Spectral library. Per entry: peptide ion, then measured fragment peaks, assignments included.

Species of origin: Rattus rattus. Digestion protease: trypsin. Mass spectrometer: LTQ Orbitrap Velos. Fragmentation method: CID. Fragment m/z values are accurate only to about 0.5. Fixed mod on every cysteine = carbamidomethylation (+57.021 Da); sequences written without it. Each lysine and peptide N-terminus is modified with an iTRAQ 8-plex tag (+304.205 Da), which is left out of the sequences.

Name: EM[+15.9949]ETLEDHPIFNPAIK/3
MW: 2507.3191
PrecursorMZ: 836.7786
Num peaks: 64
434.41 10 b1
451.44 46 y1
452.45 8 y1 13C
472.34 9
564.48 17 y2
602.60 20 y8^2
621.55 20
635.48 7 y3
639.51 19
640.42 7
653.47 38 b8^2
662.03 16
670.65 8
702.15 11 b9^2
712.62 17
714.56 7 y4-H2O
726.74 14
732.63 100 y4
733.62 30 y4 13C
744.66 30
749.86 8
753.46 9
758.72 30 b10^2
800.22 14
809.86 18
846.65 28 y5
847.74 8 y5 13C
857.25 30
858.22 9
864.83 7
880.27 8 b12-H2O^2
889.24 62 b12^2
890.11 15
940.87 8
973.27 15 b14^2
989.59 9
993.73 45 y6
994.78 17 y6 13C
1006.81 15
1015.82 14
1029.84 19 b15^2
1038.31 11 y15^2
1053.63 19 b6
1054.63 7 b6 13C
1070.91 26
1094.43 7
1102.82 20
1103.80 16
1104.63 20
1105.58 13
1106.70 13 y7
1107.80 7 y7 13C
1143.67 9
1145.81 10
1146.77 7
1151.89 7
1168.59 40 b7
1169.57 19 b7 13C
1203.82 36 y8
1204.81 19 y8 13C
1241.63 16
1242.65 9
1305.60 34 b8
1306.63 17 b8 13C
Certainty: 99%

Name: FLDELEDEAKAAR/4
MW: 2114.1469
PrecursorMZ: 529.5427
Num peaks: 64
175.19 2 y1
201.24 1
219.23 2
229.13 2
245.08 5
246.21 6 y2
305.34 4
317.30 7 y3
341.00 2
358.27 3
375.45 8 y4^2
398.82 2
405.40 6
411.01 11 y5^2
430.18 2
436.43 8
438.76 4
439.42 2
451.38 3
452.39 25 b1
453.36 5 b1 13C
461.90 12 b5^2
466.60 2
473.46 2
475.44 8 y6^2
479.39 3
487.22 3
533.00 8 y7^2
549.62 2
555.46 7
565.40 15 b2
566.47 3 b2 13C
587.59 1
588.50 10 y8-H2O^2
597.51 100 y8^2
598.39 9
600.41 13
601.13 2
604.45 2
618.22 2
624.14 8
624.76 2
633.21 2
636.03 2
647.74 3
648.51 6 b8^2
654.08 28 y9^2
680.45 8 b3
681.50 2 b3 13C
684.02 4 b9^2
709.58 2 y10-H2O^2
718.68 9 y10^2
748.46 2
760.60 2
767.05 2 y11-H2O^2
776.14 15 y11^2
777.06 2
808.65 2
809.52 31 b4
810.50 10 b4 13C
832.72 2 y12^2
922.57 6 b5
923.56 2 b5 13C
1051.64 1 b6
Certainty: 99%